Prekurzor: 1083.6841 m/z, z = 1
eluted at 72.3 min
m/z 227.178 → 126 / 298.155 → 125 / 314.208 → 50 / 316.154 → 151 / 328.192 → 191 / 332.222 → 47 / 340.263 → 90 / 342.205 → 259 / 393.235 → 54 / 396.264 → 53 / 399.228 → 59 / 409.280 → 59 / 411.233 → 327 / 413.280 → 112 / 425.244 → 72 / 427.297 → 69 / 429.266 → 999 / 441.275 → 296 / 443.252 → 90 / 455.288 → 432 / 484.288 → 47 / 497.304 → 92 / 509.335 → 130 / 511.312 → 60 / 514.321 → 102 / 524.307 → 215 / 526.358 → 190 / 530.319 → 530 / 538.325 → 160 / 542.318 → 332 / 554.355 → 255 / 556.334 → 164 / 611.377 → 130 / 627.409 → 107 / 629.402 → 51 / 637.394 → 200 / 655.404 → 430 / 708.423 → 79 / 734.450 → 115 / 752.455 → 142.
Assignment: LLLDVTPLSL
Confidence in the match: 0.99
Intensity explained: 68% | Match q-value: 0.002 | Measured neutral mass: 1082.677 Da | Stretches of unproven order: L8-L10
Peak assignments:
m/z 227.178 → 126 = b2+ / 298.155 → 125 = unknown / 314.208 → 50 = y3-H2O+ / 316.154 → 151 = DVT internal / 328.192 → 191 = LDV internal / 332.222 → 47 = y3+ / 340.263 → 90 = b3+ / 342.205 → 259 = LLD internal / 393.235 → 54 = unknown / 396.264 → 53 = unknown / 399.228 → 59 = TPLS internal / 409.280 → 59 = unknown / 411.233 → 327 = unknown / 413.280 → 112 = unknown / 425.244 → 72 = unknown / 427.297 → 69 = a4+ / 429.266 → 999 = y4+ / 441.275 → 296 = LLDV internal / 443.252 → 90 = unknown / 455.288 → 432 = b4+ / 484.288 → 47 = unknown / 497.304 → 92 = unknown / 509.335 → 130 = unknown / 511.312 → 60 = unknown / 514.321 → 102 = unknown / 524.307 → 215 = unknown / 526.358 → 190 = a5+ / 530.319 → 530 = y5+ / 538.325 → 160 = unknown / 542.318 → 332 = unknown / 554.355 → 255 = b5+ / 556.334 → 164 = unknown / 611.377 → 130 = y6-H2O+ / 627.409 → 107 = a6+ / 629.402 → 51 = y6+ / 637.394 → 200 = b6-H2O+ / 655.404 → 430 = b6+ / 708.423 → 79 = unknown / 734.450 → 115 = b7-H2O+ / 752.455 → 142 = b7+.

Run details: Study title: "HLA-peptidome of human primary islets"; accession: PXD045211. The sample material stems from Homo sapiens. Experimental condition: material: pancreatic islets; clinical group: non-diabetic donor; treatment: none (untreated); extract: HLA class I-bound peptides (W6/32 immunoprecipitation). Enzyme field: none; sample not digested. For these measurements the instrument was timsTOF SCP.